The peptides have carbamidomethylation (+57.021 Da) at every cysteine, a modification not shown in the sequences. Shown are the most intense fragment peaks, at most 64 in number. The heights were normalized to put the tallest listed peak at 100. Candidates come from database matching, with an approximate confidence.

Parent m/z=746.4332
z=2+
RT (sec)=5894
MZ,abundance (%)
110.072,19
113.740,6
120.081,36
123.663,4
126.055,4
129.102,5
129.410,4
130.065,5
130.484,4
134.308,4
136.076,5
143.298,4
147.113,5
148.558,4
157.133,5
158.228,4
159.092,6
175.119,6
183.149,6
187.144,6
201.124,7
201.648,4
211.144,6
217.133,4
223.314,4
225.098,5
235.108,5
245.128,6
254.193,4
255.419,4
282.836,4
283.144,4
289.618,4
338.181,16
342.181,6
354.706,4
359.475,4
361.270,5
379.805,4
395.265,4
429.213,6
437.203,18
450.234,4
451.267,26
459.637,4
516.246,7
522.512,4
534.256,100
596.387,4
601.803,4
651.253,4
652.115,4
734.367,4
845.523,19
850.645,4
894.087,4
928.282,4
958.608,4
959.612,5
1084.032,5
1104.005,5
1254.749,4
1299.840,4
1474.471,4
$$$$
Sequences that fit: {"HSLIPVVVIPPFSS": "fairly high, 90%"}
Formula: C72H114N16O18
Precursor mass error: +1.4 ppm
Matched intensity: 62%
Precursor neutral mass: 1490.852 Da
Explained peaks:
110.072,immonium H
120.081,immonium F
183.149,int IP-CO
201.124,int SL
211.144,int IP
217.133,int PF-CO
225.098,b2
235.108,int FS
245.128,int PF
338.181,b3
342.181,int PPF
395.265,int PVVV
429.213,int PPFS
437.203,y4
451.267,b4
516.246,y5-H2O
534.256,y5
845.523,b8
958.608,b9
959.612,b9 M+1

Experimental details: Proteolytic enzyme: trypsin. Spectra were acquired on Q Exactive.